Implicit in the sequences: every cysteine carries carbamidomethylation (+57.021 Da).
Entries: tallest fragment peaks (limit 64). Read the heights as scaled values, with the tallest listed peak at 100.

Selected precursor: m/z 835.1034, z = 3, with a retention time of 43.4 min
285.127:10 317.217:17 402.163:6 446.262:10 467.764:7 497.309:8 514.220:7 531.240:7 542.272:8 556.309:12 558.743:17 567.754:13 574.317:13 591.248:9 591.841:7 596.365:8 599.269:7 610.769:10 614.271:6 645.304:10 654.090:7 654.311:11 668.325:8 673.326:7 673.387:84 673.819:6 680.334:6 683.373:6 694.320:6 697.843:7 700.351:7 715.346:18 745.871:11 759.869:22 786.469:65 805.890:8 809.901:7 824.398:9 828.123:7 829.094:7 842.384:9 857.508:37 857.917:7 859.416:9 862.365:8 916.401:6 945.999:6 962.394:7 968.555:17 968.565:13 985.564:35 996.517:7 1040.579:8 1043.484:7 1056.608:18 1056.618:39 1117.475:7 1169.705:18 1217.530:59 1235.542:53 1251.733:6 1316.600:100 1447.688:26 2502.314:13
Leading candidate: TN(+0.98)DKAGDGTTTATVLAQAIVQEGLK
Match confidence: 95%
Other contenders: nothing close
PTMs: deamidation on N2; Chemical formula: C105H179N29O41; Calculated mass: 2502.2813 Da; Error: +2.8 ppm; Protein's organism: Caulobacter vibrioides; Order taken from the database: T1-A5, G6-T10, T11-A12, G23-K25
Fragment assignments: {"1316.600": "b14-18", "673.387": "y6", "786.469": "y7", "1217.530": "b13-18", "1235.542": "b13", "857.508": "y8", "985.564": "y9", "1447.688": "b15", "759.869": "b16^2", "1169.705": "y11", "715.346": "b15-18^2", "1056.608": "y10", "558.743": "b12-18^2", "317.217": "y3", "968.555": "y9-17", "574.317": "y5", "567.754": "b12^2", "556.309": "y5-18", "446.262": "y4", "859.416": "b18^2", "514.220": "b5-17", "962.394": "b10", "1117.475": "b12-17", "531.240": "b5", "829.094": "p-18^3", "1251.733": "y12-17"}

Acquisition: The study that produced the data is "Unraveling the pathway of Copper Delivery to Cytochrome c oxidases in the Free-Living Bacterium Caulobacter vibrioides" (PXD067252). The sample originates from Caulobacter vibrioides NA1000. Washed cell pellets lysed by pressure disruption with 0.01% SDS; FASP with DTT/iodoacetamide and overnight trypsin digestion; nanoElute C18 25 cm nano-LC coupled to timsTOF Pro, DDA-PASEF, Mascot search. Conditions of this sample: strain: NA1000; material: whole cells. Proteins were subjected to digestion with trypsin. Which instrument? timsTOF Pro.